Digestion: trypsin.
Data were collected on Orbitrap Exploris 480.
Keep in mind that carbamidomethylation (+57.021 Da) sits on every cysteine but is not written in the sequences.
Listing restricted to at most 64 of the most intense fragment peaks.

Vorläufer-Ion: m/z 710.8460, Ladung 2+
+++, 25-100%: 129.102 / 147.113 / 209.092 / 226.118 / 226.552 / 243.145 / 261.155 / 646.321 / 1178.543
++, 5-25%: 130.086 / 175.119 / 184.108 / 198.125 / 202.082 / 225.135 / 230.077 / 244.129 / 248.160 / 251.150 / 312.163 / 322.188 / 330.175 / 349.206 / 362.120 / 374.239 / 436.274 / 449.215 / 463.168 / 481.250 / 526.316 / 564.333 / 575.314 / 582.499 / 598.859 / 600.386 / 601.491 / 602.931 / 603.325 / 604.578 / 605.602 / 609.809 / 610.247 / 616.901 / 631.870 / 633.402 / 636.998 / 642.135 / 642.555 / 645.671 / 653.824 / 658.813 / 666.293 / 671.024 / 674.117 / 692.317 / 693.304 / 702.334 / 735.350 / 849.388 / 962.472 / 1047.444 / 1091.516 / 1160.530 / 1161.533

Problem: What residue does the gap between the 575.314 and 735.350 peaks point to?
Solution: The match is cysteine (C) with carbamidomethylation: gap 160.036, residue mass 160.031.

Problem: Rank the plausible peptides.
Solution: NKSELNCSNINK - 99%

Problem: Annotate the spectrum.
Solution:
129.102 → y1-H2O
1178.543 → y10
226.118 → b2-NH3
261.155 → y2
243.145 → b2
147.113 → y1
849.388 → y7
962.472 → y8
1091.516 → y9
130.086 → y1-NH3
702.334 → precursor-NH3 2+
1161.533 → b10 isotope
1160.530 → b10
735.350 → y6
330.175 → b3
575.314 → y5
653.824 → y11 2+
1047.444 → b9
312.163 → b3-H2O
225.135 → b2-H2O
374.239 → y3
244.129 → y2-NH3

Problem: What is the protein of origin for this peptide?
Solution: Endonuclease III (nth, H9UA06), residues 10 to 21.